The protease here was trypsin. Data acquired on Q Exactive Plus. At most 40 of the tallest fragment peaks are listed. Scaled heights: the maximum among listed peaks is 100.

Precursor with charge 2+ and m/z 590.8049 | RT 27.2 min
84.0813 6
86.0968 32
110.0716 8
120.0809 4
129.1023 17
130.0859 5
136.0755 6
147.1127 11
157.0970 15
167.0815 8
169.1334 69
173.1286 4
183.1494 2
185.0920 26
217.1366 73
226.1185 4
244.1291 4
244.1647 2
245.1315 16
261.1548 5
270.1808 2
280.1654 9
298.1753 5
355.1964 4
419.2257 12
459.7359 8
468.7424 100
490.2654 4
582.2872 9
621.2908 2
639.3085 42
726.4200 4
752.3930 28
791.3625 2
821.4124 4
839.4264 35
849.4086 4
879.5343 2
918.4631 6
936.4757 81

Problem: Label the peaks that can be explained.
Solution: 468.7424 [y9++] | 936.4757 [y9] | 217.1366 [a2] | 639.3085 [y6] | 839.4264 [y8] | 86.0968 [immonium L/I] | 752.3930 [y7] | 185.0920 [internal PS] | 129.1023 [y1-H2O] | 245.1315 [b2] | 157.0970 [internal PS-CO] | 419.2257 [y4] | 147.1127 [y1] | 280.1654 [internal PSI-H2O] | 582.2872 [y5] | 167.0815 [internal PS-H2O] | 459.7359 [y9-H2O++] | 136.0755 [immonium Y] | 918.4631 [y9-H2O] | 84.0813 [immonium K-NH3] | 261.1548 [y2] | 298.1753 [internal PSI] | 130.0859 [y1-NH3] | 355.1964 [internal PSIG] | 244.1291 [y2-NH3] | 821.4124 [y8-H2O]

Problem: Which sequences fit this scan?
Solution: LMPSIGYGTNK
P(correct): 99%
Runners-up: n/a

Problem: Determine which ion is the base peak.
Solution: m/z 468.7424: y9++, the last 9 residues (PSIGYGTNK), charge 2+.

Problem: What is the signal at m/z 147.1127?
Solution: m/z 147.1127: y1, the last residue (K), charge 1+.

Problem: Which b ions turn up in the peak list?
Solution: b2.

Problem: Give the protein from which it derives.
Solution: 60S ribosomal protein L32 (NEZAVI_LOCUS2693, A0A9P0E7W0), residues 53 to 63.